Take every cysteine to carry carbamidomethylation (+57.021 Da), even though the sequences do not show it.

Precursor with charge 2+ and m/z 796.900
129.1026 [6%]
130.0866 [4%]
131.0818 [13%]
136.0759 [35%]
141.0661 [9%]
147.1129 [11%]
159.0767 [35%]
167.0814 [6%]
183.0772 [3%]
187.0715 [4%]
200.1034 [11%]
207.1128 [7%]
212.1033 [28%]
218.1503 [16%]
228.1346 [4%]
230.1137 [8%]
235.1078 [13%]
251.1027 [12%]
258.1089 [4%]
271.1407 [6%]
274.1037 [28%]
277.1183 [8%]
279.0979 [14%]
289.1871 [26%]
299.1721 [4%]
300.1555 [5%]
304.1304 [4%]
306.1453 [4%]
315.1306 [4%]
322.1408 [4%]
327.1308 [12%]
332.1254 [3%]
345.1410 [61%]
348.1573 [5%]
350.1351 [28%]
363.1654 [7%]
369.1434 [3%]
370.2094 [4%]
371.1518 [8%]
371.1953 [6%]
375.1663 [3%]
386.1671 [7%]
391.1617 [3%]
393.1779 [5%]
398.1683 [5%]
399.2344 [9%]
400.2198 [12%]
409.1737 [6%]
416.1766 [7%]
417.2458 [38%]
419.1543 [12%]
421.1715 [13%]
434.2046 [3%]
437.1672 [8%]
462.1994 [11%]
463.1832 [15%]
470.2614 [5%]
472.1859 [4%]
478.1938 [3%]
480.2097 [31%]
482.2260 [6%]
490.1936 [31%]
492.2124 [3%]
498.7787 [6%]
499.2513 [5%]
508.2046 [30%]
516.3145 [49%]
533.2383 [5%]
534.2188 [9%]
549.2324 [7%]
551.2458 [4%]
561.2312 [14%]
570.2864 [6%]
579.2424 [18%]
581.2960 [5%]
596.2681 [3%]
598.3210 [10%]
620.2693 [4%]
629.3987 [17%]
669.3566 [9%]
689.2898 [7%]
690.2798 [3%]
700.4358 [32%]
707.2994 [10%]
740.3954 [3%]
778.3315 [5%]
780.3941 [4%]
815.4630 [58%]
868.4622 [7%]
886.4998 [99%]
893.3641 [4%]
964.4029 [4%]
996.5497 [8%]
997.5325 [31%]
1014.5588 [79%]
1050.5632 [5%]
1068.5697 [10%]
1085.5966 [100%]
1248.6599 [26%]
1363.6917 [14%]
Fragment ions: 147.11 y1 +K, 218.15 y2 +A, 289.19 y3 +A, 417.25 y4 +Q, 516.31 y5 +V, 629.40 y6 +I, 700.44 y7 +A, 815.46 y8 +D, 886.50 y9 +A, 1014.56 y10 +Q, 1085.60 y11 +A, 1248.66 y12 +Y, 1363.69 y13 +D, 159.08 b2 +AS, 230.11 b3 +A, 345.14 b4 +D, 508.20 b5 +Y, 579.24 b6 +A, 707.30 b7 +Q, 778.33 b8 +A, 893.36 b9 +D, 964.40 b10 +A, 129.10 y1-H2O, 130.09 y1-NH3, 400.22 y4-NH3, 399.23 y8-H2O++, 996.55 y10-H2O, 997.53 y10-NH3, 498.78 y10-H2O++, 1068.57 y11-NH3, 141.07 b2-H2O, 212.10 b3-H2O, 327.13 b4-H2O, 490.19 b5-H2O, 561.23 b6-H2O, 689.29 b7-H2O, 690.28 b7-NH3, 131.08 a2, 480.21 a5, 551.25 a6, 187.07 internal AD, 200.10 internal AQ, 207.11 internal YA-CO, 228.13 internal VQ, 235.11 internal YA, 251.10 internal DY-CO, 258.11 internal ADA, 271.14 internal AQA, 274.10 internal SAD, 279.10 internal DY, 299.17 internal VQA, 300.16 internal DAI, 315.13 internal QAD, 350.14 internal ADY, 363.17 internal YAQ, 370.21 internal VQAA, 371.20 internal ADAI, 386.17 internal AQAD, 421.17 internal ADYA, 434.20 internal YAQA, 437.17 internal SADY, 478.19 internal DYAQ, 136.08 imm Y
Best match: ASADYAQADAIVQAAK
Estimated confidence: near certain, 99%
Chemical formula: C68H109N19O25
Calculated mass: 1591.7842 Da
Bonds covered: 14 of 15
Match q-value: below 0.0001

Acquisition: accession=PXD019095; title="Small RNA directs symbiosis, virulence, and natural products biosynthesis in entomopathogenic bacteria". The sample originates from Photorhabdus laumondii. Enzymatic digestion was performed using trypsin. MS instrument: Q Exactive.